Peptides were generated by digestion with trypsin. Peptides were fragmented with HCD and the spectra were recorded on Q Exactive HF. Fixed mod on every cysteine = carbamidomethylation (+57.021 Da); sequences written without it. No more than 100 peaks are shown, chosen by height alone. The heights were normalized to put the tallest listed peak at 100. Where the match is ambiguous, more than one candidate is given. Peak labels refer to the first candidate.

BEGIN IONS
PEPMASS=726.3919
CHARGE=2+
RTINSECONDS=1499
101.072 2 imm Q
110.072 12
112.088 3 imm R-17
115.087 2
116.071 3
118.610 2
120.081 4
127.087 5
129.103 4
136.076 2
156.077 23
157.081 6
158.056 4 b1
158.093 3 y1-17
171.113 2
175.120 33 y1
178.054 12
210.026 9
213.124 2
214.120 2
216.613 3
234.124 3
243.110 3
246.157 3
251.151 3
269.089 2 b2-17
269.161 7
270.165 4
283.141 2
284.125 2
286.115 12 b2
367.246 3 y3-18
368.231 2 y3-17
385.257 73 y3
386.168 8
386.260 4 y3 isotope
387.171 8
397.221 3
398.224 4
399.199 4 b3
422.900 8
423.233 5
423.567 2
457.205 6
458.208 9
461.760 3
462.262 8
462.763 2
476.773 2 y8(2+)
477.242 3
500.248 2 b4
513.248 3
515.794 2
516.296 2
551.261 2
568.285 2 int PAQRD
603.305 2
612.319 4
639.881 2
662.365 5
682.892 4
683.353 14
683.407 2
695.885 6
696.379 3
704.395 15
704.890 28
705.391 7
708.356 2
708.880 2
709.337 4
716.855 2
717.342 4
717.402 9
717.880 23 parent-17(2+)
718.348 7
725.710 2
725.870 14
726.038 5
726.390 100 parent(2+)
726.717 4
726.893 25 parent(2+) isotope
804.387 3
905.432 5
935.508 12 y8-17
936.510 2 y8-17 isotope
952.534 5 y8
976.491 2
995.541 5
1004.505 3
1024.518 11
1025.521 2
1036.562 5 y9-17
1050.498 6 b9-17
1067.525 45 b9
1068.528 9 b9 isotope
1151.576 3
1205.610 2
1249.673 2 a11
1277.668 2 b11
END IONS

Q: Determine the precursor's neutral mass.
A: 1450.769 Da, from (m/z − 1.00728) × 2.

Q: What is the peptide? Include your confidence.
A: (carb)-NQLTPAQRDPLR (0.90)

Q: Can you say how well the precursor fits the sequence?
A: The m/z should be 726.3893 in theory, so the error is +3.6 ppm.

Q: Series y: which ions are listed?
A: y1, y3 and y8.

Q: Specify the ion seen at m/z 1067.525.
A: m/z 1067.525 is assigned as b9, that is, the first 9 residues (NQLTPAQRD), charge 1+.

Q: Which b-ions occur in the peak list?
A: b1, b2, b3, b4, b9 and b11.